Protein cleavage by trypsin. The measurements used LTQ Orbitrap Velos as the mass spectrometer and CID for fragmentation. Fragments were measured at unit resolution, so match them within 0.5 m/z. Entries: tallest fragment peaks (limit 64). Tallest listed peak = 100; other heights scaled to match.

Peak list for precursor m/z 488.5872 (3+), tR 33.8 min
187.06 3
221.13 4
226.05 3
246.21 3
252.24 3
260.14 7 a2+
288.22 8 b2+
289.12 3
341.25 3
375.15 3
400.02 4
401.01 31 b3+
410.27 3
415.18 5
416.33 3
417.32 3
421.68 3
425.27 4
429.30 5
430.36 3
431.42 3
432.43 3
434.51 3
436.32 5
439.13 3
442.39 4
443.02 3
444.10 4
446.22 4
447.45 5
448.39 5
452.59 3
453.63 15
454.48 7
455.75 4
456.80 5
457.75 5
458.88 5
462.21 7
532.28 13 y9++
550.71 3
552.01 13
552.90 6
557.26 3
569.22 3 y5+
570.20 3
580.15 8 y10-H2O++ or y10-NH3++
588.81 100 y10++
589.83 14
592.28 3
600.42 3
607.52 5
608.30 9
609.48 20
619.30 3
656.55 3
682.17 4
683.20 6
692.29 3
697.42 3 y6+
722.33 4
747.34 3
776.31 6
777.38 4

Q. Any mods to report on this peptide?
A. Yes. To report: a heavy SILAC label on K6 and a heavy SILAC label on K12.

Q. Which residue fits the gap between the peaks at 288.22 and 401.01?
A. The distance between the peaks is 112.79, which fits the residue mass of leucine or isoleucine (L/I), 113.08.

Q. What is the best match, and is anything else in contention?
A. TWLDDK[Label:13C(6)15N(2)]QSQQAK[Label:13C(6)15N(2)]
ID confidence: probable, 95%

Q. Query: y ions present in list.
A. y5, y6, y9 and y10.

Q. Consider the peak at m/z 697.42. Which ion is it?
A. mz=697.42; ion=y6+; description=the last 6 residues (QSQQAK), charge 1+